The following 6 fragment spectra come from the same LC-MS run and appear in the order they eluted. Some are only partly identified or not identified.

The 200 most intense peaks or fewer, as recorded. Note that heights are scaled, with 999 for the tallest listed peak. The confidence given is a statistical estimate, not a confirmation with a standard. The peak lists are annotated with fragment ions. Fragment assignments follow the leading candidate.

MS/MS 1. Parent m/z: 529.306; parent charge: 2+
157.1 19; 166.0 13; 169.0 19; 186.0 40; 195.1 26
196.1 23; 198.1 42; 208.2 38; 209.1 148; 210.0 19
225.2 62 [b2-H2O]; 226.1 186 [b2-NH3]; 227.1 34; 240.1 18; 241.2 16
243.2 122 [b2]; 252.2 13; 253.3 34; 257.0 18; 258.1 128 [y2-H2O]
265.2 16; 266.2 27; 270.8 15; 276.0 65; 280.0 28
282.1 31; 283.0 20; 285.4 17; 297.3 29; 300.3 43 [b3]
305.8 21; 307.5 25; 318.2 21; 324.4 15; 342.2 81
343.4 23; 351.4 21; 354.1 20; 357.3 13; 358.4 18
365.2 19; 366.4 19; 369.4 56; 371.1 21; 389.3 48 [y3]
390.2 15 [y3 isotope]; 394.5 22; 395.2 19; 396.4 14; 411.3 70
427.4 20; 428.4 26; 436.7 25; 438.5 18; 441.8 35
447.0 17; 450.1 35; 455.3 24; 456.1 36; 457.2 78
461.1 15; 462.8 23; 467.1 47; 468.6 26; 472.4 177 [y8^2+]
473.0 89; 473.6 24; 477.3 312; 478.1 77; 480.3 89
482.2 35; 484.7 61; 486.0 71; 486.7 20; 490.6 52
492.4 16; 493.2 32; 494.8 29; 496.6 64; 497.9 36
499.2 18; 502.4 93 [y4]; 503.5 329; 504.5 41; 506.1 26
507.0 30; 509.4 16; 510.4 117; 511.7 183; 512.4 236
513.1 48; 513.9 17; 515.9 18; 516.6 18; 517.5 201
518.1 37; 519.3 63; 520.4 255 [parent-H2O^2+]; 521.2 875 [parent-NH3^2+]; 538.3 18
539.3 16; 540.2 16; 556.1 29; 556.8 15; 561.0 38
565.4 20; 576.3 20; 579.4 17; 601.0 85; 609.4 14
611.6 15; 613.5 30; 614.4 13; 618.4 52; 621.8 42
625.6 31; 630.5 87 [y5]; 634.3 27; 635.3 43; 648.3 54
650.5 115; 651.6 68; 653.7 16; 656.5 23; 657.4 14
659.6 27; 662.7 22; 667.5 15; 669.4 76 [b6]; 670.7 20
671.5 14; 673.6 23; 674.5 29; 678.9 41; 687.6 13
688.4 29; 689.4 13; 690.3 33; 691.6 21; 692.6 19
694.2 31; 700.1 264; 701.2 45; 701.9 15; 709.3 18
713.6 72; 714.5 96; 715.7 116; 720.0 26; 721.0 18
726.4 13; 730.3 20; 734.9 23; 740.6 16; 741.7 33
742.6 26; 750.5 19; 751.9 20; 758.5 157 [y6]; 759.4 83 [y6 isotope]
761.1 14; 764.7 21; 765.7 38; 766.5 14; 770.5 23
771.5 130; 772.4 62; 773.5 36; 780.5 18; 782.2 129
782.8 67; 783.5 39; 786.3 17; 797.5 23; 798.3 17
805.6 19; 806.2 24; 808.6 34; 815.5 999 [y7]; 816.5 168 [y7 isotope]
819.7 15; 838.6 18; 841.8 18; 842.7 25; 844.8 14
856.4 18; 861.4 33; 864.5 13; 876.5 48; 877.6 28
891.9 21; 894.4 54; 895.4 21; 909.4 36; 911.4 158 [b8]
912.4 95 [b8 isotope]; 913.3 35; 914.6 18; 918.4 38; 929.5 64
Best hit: NKGQQLLEK 99%
Share of listed intensity explained: 34%
Observed mass: 1056.597 Da

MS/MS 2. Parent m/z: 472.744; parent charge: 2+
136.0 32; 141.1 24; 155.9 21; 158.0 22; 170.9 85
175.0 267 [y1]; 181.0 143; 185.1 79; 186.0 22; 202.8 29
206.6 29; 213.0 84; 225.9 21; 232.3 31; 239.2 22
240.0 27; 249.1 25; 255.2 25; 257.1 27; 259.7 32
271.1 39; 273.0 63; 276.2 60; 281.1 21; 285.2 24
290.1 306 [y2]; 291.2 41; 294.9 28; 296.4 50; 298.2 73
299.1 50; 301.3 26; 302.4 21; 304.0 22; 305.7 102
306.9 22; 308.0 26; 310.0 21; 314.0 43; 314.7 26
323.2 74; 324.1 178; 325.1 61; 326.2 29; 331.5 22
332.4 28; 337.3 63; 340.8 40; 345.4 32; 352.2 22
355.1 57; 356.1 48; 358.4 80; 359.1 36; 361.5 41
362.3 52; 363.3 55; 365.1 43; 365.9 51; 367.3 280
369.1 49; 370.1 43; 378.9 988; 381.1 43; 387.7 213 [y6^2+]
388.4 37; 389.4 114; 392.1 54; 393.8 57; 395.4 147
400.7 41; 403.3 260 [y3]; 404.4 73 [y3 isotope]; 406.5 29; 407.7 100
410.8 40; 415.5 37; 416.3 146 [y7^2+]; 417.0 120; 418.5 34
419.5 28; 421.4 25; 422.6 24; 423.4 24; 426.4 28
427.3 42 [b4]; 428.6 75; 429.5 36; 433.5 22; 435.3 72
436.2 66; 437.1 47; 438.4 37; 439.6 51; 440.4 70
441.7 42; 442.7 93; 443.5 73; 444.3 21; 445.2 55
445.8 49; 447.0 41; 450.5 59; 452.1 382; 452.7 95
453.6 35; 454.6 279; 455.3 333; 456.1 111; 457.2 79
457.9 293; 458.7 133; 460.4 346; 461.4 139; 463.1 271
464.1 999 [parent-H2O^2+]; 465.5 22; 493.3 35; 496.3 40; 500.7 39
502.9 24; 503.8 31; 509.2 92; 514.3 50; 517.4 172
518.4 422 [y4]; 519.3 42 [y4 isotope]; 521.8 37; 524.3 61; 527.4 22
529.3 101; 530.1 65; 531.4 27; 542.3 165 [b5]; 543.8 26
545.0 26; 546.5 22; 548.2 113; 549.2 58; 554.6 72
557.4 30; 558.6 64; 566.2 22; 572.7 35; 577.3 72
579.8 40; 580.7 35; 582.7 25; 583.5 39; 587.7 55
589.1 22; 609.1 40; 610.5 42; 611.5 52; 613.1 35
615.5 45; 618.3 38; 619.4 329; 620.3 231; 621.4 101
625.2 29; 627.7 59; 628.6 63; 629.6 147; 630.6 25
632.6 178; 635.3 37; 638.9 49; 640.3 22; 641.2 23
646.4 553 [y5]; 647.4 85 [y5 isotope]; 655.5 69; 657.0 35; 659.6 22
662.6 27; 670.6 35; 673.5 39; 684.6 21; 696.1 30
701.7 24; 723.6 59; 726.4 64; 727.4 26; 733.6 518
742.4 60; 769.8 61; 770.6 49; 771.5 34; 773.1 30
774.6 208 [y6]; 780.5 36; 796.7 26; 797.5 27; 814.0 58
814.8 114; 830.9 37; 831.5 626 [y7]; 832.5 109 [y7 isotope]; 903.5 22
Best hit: IGQQDLDR 95%
Share of listed intensity explained: 26%
Observed mass: 943.473 Da

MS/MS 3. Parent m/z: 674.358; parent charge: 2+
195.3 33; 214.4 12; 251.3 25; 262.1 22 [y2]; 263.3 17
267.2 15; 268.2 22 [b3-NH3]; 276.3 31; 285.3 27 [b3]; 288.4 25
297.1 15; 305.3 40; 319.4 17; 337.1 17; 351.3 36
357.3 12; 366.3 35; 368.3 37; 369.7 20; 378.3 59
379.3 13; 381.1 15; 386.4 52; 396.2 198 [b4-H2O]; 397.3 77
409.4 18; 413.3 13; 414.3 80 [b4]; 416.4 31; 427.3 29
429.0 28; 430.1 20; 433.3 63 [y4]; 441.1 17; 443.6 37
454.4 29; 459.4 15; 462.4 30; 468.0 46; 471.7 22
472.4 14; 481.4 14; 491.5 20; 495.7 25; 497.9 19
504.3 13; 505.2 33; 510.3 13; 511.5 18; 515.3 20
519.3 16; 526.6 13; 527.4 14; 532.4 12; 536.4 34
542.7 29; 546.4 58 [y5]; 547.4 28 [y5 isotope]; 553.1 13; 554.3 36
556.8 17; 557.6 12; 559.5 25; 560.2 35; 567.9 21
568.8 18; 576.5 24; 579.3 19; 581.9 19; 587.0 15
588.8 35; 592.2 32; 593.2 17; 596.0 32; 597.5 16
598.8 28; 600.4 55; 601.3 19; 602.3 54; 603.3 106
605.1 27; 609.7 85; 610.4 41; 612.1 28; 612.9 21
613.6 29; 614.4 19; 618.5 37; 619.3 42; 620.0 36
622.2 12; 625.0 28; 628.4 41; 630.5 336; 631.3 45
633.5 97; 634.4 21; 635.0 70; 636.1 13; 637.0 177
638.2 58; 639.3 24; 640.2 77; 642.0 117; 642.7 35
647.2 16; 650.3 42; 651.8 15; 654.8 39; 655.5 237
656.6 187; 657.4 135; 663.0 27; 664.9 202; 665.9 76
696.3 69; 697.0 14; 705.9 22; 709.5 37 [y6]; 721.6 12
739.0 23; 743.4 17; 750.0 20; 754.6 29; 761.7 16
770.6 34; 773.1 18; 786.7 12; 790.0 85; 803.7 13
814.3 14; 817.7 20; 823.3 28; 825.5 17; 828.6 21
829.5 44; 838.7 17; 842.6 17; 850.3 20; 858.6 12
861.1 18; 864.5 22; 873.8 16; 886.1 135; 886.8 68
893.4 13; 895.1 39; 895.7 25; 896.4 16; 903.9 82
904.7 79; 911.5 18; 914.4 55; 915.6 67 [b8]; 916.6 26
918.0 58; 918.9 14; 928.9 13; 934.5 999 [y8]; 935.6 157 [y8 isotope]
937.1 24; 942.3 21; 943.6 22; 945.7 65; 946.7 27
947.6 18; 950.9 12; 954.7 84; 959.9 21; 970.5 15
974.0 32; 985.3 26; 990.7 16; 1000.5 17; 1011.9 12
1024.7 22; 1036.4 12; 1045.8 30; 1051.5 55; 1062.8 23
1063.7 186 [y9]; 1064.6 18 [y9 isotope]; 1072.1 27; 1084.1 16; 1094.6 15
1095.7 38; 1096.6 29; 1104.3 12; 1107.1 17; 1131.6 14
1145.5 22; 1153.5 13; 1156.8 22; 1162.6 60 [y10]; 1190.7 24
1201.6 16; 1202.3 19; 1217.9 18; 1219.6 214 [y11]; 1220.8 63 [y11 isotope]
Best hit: KGVEPQYINGSR 90%
Share of listed intensity explained: 26%
Observed mass: 1346.701 Da

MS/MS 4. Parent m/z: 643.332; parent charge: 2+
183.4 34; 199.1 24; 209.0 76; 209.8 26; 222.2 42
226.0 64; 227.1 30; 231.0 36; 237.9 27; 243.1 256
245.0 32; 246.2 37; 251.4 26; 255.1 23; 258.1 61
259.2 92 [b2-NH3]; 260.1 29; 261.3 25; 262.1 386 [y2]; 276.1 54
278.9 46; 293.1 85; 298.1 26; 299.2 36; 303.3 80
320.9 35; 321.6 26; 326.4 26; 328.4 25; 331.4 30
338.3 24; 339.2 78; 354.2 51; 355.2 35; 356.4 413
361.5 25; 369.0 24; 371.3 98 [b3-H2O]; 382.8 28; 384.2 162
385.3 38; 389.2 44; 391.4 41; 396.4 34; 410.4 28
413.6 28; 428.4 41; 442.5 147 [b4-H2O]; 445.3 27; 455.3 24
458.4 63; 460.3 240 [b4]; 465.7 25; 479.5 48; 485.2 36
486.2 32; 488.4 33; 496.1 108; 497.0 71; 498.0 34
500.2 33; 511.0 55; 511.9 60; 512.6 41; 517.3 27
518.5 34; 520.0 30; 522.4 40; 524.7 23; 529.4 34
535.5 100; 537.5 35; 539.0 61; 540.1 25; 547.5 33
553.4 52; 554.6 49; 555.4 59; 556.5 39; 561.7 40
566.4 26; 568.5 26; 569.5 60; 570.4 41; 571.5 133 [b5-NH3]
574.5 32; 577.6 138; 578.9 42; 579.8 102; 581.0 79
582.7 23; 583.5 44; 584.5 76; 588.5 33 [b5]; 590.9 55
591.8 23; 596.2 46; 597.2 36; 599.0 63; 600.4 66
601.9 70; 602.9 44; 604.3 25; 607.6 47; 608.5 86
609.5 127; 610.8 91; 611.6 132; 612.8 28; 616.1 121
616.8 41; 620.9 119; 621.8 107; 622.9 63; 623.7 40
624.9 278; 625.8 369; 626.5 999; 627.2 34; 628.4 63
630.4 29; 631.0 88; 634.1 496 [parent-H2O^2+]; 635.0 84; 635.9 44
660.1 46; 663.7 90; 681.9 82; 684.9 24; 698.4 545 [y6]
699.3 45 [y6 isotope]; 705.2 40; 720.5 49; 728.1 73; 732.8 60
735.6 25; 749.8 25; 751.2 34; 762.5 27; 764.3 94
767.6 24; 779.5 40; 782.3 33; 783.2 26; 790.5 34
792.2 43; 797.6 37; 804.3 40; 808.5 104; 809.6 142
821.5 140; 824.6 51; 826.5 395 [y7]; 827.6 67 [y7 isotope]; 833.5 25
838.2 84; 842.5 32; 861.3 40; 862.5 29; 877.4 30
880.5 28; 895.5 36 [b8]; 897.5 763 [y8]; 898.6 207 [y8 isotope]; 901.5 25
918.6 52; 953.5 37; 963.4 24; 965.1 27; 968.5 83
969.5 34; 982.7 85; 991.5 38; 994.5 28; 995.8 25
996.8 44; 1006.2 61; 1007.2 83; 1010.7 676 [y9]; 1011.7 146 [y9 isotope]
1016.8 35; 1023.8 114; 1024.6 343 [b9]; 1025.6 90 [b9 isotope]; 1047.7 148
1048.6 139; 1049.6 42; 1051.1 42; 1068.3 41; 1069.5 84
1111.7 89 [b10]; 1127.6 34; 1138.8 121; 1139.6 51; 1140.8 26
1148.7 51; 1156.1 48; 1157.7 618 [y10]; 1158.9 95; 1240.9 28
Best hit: KFLAQGSYESR 98%
Share of listed intensity explained: 33%
Observed mass: 1284.649 Da

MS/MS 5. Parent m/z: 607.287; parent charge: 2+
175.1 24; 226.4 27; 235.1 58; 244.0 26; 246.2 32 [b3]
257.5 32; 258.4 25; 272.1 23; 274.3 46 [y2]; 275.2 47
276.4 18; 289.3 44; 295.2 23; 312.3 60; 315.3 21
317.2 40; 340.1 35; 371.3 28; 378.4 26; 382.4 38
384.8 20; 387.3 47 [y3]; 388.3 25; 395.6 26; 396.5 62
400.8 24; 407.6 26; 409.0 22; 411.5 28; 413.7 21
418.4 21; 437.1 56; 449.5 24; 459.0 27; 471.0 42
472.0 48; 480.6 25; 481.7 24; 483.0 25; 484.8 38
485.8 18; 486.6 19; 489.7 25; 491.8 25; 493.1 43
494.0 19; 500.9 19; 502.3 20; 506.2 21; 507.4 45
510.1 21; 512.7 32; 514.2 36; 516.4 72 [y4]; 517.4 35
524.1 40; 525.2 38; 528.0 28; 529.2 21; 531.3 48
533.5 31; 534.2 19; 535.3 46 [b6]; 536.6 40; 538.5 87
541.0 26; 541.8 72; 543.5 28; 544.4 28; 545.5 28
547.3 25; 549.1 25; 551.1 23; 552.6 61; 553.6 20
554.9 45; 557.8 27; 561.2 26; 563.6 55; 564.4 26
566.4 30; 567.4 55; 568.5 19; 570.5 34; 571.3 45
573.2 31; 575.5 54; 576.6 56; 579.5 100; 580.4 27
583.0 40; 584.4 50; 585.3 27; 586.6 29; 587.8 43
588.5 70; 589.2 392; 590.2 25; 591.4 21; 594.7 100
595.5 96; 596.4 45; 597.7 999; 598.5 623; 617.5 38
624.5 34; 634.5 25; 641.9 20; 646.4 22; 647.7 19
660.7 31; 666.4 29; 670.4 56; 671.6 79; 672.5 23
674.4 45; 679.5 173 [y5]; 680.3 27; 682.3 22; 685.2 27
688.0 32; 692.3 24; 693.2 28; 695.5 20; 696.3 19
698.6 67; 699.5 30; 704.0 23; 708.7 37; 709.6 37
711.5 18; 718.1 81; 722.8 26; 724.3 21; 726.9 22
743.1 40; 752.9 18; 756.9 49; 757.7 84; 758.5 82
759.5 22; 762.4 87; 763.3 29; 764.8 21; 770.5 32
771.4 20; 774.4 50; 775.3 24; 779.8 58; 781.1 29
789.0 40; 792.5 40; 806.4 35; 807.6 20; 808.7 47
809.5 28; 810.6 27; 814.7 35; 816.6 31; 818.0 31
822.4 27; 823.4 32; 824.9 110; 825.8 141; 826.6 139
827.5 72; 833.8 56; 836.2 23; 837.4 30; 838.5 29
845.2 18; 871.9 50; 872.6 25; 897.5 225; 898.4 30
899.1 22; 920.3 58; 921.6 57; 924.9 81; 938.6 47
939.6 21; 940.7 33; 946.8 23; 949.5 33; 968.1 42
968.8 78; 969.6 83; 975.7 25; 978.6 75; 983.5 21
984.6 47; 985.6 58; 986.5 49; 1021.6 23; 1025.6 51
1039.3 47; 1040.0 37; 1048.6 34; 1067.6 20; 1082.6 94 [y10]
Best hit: MGGSAMYELVR 55%; alternatively MGGASMYELVR 10%
Observed mass: 1212.559 Da

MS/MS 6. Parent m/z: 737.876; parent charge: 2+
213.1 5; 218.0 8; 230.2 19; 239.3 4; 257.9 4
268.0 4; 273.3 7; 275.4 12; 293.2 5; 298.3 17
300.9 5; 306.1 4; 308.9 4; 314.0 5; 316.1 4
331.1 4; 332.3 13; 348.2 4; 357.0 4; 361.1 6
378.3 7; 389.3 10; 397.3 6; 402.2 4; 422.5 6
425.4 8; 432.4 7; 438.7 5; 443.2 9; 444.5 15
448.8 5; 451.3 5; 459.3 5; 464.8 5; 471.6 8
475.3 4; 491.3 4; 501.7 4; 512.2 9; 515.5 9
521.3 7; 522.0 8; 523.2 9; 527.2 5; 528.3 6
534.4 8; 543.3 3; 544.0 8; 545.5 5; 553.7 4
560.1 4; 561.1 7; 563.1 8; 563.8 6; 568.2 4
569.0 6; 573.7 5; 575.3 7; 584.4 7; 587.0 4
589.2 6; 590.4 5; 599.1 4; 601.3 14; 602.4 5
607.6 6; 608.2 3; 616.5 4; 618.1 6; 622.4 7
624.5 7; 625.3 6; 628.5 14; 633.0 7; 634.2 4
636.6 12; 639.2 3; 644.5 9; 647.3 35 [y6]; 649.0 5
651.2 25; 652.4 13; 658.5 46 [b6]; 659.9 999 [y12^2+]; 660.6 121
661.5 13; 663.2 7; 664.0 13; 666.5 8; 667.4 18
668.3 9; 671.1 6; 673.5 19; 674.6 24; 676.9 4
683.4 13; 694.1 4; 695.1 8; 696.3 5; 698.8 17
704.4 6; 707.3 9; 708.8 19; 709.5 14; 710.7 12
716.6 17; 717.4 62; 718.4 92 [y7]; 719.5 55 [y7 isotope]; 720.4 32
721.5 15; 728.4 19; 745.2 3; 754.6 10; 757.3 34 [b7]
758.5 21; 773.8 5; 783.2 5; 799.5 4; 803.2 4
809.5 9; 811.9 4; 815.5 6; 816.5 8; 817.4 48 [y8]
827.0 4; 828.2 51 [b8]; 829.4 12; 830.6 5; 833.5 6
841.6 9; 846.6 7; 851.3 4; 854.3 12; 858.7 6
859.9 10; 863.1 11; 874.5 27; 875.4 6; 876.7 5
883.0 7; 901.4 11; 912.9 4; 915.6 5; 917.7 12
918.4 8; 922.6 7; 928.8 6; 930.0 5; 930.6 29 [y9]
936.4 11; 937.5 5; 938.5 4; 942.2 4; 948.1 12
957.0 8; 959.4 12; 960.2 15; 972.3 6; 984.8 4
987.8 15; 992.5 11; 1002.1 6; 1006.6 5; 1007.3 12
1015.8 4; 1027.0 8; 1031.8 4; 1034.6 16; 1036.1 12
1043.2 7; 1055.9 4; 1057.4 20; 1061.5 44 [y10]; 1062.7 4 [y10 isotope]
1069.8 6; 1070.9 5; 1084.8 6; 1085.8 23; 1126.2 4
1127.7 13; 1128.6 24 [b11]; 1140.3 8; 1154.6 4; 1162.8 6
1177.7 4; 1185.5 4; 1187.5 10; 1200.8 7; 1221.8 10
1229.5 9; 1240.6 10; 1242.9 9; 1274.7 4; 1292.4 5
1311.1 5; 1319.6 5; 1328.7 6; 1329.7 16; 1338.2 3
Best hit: GVPC(+57.02)MIVANDATVK 99%
Share of listed intensity explained: 46%
Observed mass: 1473.737 Da

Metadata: The study examines how salt (NaCl) concentration in the growth medium affects squalene metabolism in the thraustochytrid Thraustochytrium sp. ATCC 26185. Cells grown at 0 and 5 g/L NaCl were harvested at the point of highest specific squalene productivity and compared by fractionated proteomics. Cells harvested by centrifugation; 100 µg total protein digested per sample; peptides separated into eight fractions, each analysed by LC-MS/MS on LTQ Orbitrap Elite. Recorded for this sample: organism: Thraustochytrium sp; strain: ATCC 26185; material: cells; treatment: NaCl 0 g/L. Cleavage enzyme: trypsin. Fragmentation mode: CID. Fragment tolerance: 0.5 m/z.